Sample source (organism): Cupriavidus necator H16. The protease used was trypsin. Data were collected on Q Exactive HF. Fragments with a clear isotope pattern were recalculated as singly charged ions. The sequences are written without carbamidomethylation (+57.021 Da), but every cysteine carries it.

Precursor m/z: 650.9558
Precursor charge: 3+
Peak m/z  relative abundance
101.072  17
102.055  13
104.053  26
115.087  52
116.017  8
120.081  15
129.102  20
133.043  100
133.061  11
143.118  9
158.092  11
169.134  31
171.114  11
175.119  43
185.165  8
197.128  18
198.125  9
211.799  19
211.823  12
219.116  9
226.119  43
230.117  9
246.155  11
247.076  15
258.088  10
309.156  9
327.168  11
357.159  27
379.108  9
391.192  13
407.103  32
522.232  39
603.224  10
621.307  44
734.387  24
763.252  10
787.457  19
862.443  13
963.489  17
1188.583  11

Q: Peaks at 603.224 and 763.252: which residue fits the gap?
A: The difference is 160.028, which corresponds to cysteine (C) with carbamidomethylation, residue mass 160.031.

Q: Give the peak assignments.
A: imm. Q at 101.072 | imm. E at 102.055 | imm. M at 104.053 | imm. C(cam) at 133.043 | y1-NH3 at 158.092 | y1 at 175.119 | b2 at 247.076 | PQT-H2O internal at 309.156 | PQT internal at 327.168 | CPV internal at 357.159 | a3 at 379.108 | y3 at 391.192 | b3 at 407.103 | y4 at 522.232 | b5 at 603.224 | y5 at 621.307 | y6 at 734.387 | b6 at 763.252 | y7 at 862.443 | y8 at 963.489 | y10 at 1188.583

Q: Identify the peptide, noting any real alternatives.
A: MDCPVCPQTQLVMSER
Reliability: confident, 99%
Other candidates: none